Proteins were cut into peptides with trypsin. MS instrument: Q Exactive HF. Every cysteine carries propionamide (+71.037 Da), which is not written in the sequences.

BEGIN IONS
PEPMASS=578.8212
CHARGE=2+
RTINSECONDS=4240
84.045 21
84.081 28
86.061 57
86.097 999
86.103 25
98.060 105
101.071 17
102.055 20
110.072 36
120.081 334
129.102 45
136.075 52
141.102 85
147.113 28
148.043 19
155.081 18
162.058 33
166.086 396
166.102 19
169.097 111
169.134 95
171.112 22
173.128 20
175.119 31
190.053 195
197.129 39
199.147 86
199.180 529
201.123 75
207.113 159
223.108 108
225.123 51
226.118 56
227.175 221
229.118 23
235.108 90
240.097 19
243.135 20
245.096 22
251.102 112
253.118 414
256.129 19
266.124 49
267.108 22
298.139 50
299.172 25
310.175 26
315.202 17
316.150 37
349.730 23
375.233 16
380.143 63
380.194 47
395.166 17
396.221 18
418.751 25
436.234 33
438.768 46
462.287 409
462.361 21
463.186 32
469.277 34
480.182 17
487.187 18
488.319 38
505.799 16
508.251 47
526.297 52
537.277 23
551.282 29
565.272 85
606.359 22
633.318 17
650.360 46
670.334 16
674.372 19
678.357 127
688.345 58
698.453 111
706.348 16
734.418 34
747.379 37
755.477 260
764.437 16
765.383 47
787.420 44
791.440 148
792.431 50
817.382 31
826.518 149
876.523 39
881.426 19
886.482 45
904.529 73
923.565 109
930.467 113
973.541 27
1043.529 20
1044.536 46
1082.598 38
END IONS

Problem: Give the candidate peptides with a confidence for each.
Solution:
1. LLIEHQGISF (near certain, 99%)

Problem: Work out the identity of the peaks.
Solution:
| m/z | ion |
|---|---|
| 84.045 | imm(E-H2O) |
| 86.097 | imm(L/I) |
| 101.071 | imm(Q) |
| 102.055 | imm(E) |
| 110.072 | imm(H) |
| 120.081 | imm(F) |
| 166.086 | y(1) |
| 171.112 | int. GI |
| 173.128 | int. IS-CO |
| 199.180 | a(2) |
| 201.123 | int. IS |
| 225.123 | int. IE-H2O |
| 227.175 | b(2) |
| 235.108 | y(2)-H2O |
| 243.135 | int. IE |
| 253.118 | y(2) |
| 266.124 | int. HQ |
| 267.108 | int. EH |
| 299.172 | int. QGI |
| 380.194 | int. IEH |
| 395.166 | int. EHQ |
| 396.221 | b(7) 2+ |
| 508.251 | int. IEHQ |
| 551.282 | y(5) |
| 606.359 | b(5) |
| 670.334 | y(6)-H2O |
| 688.345 | y(6) |
| 734.418 | b(6) |
| 791.440 | b(7) |
| 817.382 | y(7) |
| 876.523 | a(8) |
| 904.529 | b(8) |
| 930.467 | y(8) |
| 973.541 | b(9)-H2O |